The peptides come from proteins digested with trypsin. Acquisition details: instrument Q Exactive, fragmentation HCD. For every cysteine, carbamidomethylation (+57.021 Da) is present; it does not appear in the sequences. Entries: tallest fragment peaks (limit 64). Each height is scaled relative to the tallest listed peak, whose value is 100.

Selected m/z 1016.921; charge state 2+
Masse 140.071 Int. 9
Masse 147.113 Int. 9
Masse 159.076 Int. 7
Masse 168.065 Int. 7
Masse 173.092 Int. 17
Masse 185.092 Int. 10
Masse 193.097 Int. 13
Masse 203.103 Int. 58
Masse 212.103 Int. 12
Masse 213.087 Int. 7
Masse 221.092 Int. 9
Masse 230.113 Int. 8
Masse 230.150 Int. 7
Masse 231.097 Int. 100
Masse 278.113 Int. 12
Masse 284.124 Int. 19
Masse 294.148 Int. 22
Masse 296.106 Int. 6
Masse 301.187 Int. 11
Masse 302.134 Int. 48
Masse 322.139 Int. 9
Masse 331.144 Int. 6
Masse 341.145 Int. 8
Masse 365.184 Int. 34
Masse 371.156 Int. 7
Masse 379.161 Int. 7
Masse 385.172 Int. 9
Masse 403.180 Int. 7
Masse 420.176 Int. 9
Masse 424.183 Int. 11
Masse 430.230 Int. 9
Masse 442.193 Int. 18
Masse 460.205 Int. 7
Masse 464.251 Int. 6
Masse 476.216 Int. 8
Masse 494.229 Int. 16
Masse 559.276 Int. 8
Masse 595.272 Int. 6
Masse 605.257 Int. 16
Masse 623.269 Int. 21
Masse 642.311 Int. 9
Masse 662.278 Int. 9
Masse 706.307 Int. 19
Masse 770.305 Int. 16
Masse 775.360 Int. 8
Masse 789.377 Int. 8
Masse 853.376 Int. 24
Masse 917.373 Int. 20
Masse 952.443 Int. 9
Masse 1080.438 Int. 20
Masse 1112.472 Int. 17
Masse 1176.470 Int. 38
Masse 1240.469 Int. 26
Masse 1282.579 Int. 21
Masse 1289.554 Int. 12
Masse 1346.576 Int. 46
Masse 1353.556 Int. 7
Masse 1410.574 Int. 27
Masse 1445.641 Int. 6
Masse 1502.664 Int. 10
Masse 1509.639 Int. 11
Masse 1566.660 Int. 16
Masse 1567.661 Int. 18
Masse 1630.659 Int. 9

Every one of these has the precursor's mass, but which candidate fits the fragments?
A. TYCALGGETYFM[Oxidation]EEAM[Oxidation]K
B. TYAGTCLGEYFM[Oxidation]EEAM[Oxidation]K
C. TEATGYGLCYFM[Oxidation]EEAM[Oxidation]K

C fits best. Matched b and y fragment ions: 9 for A, 9 for B and 16 for C.

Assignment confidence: very strong, 99%
Explained peaks:
b2	231.10
a2	203.10
b3	302.13
y11-CH4SO	1346.58
y9-CH4SO	1176.47
y3	365.18
b12	1410.57
y9	1240.47
y7-CH4SO	853.38
y2	294.15
b6	623.27
y8	1080.44
y7	917.37
b3-H2O	284.12
y6-CH4SO	706.31
b5-H2O	442.19
y13-CH4SO+i	1567.66
internal AT	173.09
y13-CH4SO	1566.66
y6	770.31
y4	494.23
b6-H2O	605.26
internal GY-CO	193.10
y10-CH4SO	1289.55
internal ATG-H2O	212.10
internal GYG	278.11
y3-CH4SO	301.19
y12-CH4SO	1509.64
internal GY	221.09
y13	1630.66
internal TGY	322.14
b7-H2O	662.28
y4-CH4SO	430.23
y1	147.11
b4-H2O	385.17
internal ATG	230.11
b8-H2O	775.36
y4-H2O	476.22
y5-CH4SO	559.28
internal TGYG	379.16
b5	460.21
internal TG	159.08
y2-CH4SO	230.15
b4	403.18
b2-H2O	213.09
y10	1353.56
internal GLC	331.14
a6	595.27